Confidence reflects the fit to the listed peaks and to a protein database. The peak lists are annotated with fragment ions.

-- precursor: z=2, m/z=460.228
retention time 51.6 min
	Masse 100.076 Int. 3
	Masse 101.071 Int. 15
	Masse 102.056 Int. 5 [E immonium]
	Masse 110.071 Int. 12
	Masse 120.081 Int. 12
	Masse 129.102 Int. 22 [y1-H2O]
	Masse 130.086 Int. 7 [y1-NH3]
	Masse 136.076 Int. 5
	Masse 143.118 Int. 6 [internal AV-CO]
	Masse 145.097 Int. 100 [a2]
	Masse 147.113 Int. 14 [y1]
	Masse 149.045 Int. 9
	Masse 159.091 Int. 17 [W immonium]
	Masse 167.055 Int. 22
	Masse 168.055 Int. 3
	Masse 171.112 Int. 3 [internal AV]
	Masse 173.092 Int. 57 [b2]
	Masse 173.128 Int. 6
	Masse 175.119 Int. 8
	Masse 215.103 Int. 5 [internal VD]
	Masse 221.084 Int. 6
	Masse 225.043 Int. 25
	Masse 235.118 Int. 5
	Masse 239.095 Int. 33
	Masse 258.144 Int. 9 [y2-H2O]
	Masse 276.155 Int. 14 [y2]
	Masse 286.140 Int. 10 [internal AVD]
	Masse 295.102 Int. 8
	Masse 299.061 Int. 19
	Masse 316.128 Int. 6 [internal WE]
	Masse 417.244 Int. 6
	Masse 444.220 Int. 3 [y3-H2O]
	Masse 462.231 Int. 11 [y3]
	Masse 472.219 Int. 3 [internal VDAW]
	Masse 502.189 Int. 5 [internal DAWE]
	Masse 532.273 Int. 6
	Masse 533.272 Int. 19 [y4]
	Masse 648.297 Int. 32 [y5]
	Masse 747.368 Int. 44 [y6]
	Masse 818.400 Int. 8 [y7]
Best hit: TAVDAWEK
Assignment confidence: almost certain
PTMs: none
Elemental formula: C41H62N10O14
Matched intensity: 66%
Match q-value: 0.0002
From protein: Nucleolar complex protein 2 homolog (Noc2l, Q9WV70)
Location: 600-607
Observed mass: 918.441 Da

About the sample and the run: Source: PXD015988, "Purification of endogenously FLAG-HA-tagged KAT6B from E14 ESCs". Sample from Mus musculus. Sample details: strain: E14 embryonic stem cells; material: nuclear extract; genotype: endogenous N-terminal FLAG-HA-tagged Kat6b; treatment: FLAG affinity purification, bait KAT6B; extract: anti-FLAG pull-down eluate, in-gel trypsin digest. Protein cleavage by trypsin. The mass spectrometer used was Orbitrap Fusion Lumos, with HCD as the fragmentation method.